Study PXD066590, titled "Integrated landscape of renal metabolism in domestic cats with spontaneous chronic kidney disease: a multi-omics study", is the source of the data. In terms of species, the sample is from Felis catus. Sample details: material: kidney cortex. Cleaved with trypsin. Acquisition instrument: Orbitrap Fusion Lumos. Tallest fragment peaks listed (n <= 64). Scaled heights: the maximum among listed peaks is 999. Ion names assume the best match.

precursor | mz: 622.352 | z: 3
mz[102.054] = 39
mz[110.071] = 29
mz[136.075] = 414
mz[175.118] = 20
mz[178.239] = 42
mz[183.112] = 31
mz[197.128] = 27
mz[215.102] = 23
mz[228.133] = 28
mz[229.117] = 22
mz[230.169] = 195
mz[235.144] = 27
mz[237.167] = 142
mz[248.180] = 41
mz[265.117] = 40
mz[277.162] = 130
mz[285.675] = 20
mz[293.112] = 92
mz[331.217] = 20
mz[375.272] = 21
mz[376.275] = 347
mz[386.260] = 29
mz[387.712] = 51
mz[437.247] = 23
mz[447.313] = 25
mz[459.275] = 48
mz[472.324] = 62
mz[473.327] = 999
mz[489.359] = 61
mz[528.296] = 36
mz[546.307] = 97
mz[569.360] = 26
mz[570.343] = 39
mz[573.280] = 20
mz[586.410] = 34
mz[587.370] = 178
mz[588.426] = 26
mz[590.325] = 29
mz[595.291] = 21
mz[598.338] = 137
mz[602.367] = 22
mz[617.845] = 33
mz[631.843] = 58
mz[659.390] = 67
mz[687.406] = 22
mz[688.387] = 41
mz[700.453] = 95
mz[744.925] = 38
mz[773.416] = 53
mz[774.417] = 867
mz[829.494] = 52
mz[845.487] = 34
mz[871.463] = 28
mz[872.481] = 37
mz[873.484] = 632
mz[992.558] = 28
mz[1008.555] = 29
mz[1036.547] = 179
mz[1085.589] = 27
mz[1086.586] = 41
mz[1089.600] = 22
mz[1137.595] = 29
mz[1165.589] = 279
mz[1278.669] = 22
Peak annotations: 473.327 [y2], 774.417 [b5], 873.484 [b6], 136.075 [immonium Y], 376.275 [y1], 1165.589 [b8], 230.169 [whole tag], 1036.547 [b7], 587.370 [y3], 237.167 [y2++], 546.307 [b3], 700.453 [y4], 293.112 [internal-YE], 659.390 [b4], 829.494 [y5], 459.275 [b2], 265.117 [internal-YE-CO], 102.054 [immonium E], 570.343 [y3-NH3], 528.296 [b3-H2O], 845.487 [a6], 1008.555 [a7], 1137.595 [a8], 992.558 [y6], 228.133 [internal-LN], 569.360 [y3-H2O], 215.102 [internal-DV], 1278.669 [b9], 229.117 [internal-LD], 285.675 [y3-NH3++], 331.217 [b1]
Suggested sequence: [TMT6plex]-TQSLDVYELNPK[TMT6plex] - very strong
Mods: a TMT 6/10/11-plex tag on the N-terminus and a TMT 6/10/11-plex tag on K12; Elemental formula: C78[13C]8H139N17[15N]2O26; Calculated monoisotopic mass: 1864.0348 Da; Explained intensity: 80%; Bond coverage: 11 of 11; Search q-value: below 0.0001; Protein's organism: Felis catus; Observed mass: 1864.034 Da